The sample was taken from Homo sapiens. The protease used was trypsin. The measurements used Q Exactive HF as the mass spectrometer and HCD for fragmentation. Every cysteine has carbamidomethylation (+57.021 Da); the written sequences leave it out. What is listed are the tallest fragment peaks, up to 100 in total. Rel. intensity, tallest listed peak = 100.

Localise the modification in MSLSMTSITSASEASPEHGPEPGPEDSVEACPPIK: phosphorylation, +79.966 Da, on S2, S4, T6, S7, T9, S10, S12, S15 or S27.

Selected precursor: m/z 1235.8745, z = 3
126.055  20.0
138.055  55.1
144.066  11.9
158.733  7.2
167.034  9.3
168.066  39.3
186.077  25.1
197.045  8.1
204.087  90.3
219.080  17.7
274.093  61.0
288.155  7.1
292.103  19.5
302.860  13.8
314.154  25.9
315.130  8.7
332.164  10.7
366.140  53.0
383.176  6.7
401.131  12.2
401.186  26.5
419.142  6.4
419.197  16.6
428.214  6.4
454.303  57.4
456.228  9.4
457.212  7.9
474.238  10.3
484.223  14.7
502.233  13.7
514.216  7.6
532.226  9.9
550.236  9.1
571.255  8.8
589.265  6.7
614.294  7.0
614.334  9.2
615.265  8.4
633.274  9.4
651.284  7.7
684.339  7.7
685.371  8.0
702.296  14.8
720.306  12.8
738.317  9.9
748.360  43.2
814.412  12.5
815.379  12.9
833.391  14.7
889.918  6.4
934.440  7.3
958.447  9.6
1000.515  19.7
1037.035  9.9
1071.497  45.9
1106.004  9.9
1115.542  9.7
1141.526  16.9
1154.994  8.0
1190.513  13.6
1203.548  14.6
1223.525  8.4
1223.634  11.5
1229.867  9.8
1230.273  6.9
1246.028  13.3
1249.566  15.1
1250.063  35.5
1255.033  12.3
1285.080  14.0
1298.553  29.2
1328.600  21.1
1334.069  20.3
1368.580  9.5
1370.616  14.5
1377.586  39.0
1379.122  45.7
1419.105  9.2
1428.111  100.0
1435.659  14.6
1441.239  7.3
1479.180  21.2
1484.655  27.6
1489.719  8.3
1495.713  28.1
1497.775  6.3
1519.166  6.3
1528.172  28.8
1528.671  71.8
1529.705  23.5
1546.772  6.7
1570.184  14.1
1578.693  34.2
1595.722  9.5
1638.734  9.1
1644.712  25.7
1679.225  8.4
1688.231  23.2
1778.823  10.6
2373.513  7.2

The site is S15, and the peptide is written MSLSMTSITSASEAS[+79.9663]PEHGPEPGPEDSVEACPPIK. A modification at S15 accounts for y21²⁺ at 1154.994, y22²⁺ at 1190.513 and y23²⁺ at 1255.033, whereas one at S12 does not. The assignment to S15 agrees with y22²⁺ at 1190.513, y24²⁺ at 1298.553 and y25²⁺ at 1334.069, while the assignment to S10 does not. S15 accounts for y24²⁺ at 1298.553, y25²⁺ at 1334.069 and y26²⁺ at 1377.586, which T9 cannot do.

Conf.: secure, 99%
What each peak is: b2 (219.08) | int. SLS (288.16) | b3-H2O (314.15) | b3 (332.16) | b4-H2O (401.19) | b4 (419.20) | y4 (454.30) | b5-H2O (532.23) | b5 (550.24) | y5 (614.33) | b6-H2O (633.27) | b6 (651.28) | y6 (685.37) | b7-H2O (720.31) | b7 (738.32) | y14²⁺ (748.36) | y7 (814.41) | b8-H2O (833.39) | y17²⁺ (889.92) | b9-H2O (934.44) | y18²⁺ (958.45) | y9 (1000.52) | y20²⁺ (1071.50) | y21-H3PO4²⁺ (1106.00) | y10 (1115.54) | y22-H3PO4²⁺ (1141.53) | y21²⁺ (1154.99) | y22²⁺ (1190.51) | precursor-H2O³⁺ (1229.87) | y23-H2O²⁺ (1246.03) | y24-H3PO4²⁺ (1249.57) | y24-H3PO4²⁺ iso1 (1250.06) | y23²⁺ (1255.03) | y25-H3PO4²⁺ (1285.08) | y24²⁺ (1298.55) | y26-H3PO4²⁺ (1328.60) | y25²⁺ (1334.07) | y26-H2O²⁺ (1368.58) | y26²⁺ (1377.59) | y27-H3PO4²⁺ (1379.12) | y27-H2O²⁺ (1419.11) | y27²⁺ (1428.11) | y28-H3PO4²⁺ (1435.66) | y29-H3PO4²⁺ (1479.18) | y28²⁺ (1484.66) | y14 (1495.71) | y29-H2O²⁺ (1519.17) | y29²⁺ (1528.17) | y29²⁺ iso1 (1528.67) | y30-H3PO4²⁺ (1529.71) | y30-NH3²⁺ (1570.18) | y30²⁺ (1578.69) | y32-H3PO4²⁺ (1638.73) | y32-NH3²⁺ (1679.23) | y17 (1778.82)